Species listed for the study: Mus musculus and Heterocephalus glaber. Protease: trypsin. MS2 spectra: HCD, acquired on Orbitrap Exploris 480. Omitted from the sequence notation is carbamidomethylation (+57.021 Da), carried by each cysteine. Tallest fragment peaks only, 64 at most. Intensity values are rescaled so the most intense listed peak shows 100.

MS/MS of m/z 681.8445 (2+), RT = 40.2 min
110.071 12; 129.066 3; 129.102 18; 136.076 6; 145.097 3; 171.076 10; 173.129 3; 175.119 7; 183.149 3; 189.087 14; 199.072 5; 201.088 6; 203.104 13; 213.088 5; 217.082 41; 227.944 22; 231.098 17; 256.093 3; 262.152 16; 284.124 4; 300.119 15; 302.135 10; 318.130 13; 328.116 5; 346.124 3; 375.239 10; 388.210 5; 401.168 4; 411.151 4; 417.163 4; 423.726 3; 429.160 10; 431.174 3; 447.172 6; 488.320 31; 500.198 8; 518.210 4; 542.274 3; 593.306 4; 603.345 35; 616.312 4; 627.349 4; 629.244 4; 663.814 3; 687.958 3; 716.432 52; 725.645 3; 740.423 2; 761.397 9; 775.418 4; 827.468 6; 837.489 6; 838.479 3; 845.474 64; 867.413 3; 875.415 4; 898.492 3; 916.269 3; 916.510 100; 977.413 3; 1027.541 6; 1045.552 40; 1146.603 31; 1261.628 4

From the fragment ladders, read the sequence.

Precursor m/z 681.8445, charge 2+, neutral mass 1361.674 Da.

In the y series, reading runs from the C-terminus and begins at water plus a proton (19.018):
y1 175.119: +156.101 = R
y2 262.152: +87.033 = S
y3 375.239: +113.087 = L/I
y4 488.320: +113.081 = L/I
y5 603.345: +115.025 = D
y6 716.432: +113.087 = L/I
y7 845.474: +129.042 = E
y8 916.510: +71.036 = A
y9 1045.552: +129.042 = E
y10 1146.603: +101.051 = T
y11 1261.628: +115.025 = D
Beyond the last y ion, up to the whole peptide (MH+): 101.05 = T

b ladder (N-terminus first), start = proton (1.007):
b2 217.082: +216.075 = a gap that could be D + T, or E + S
b3 318.130: +101.048 = T
b4 447.172: +129.042 = E
b5 518.210: +71.038 = A

The peptide matched here is TDTEAELDLISR; its mass is calculated as 1361.667 Da. The steps do not tell L from I, so the letters chosen there are not shown by the ladders.

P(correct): 0.99
Fragment annotation:
| m/z | ion |
|---|---|
| 175.119 | y1 |
| 189.087 | a2 |
| 199.072 | b2-18 |
| 201.088 | int EA |
| 203.104 | int TE-28 |
| 213.088 | int TE-18 |
| 217.082 | b2 |
| 231.098 | int TE |
| 262.152 | y2 |
| 284.124 | int TEA-18 |
| 300.119 | b3-18 |
| 302.135 | int TEA |
| 318.130 | b3 |
| 328.116 | int DTE-18 |
| 346.124 | int DTE |
| 375.239 | y3 |
| 417.163 | int DTEA |
| 429.160 | b4-18 |
| 447.172 | b4 |
| 488.320 | y4 |
| 500.198 | b5-18 |
| 518.210 | b5 |
| 603.345 | y5 |
| 629.244 | b6-18 |
| 716.432 | y6 |
| 827.468 | y7-18 |
| 845.474 | y7 |
| 898.492 | y8-18 |
| 916.510 | y8 |
| 1027.541 | y9-18 |
| 1045.552 | y9 |
| 1146.603 | y10 |
| 1261.628 | y11 |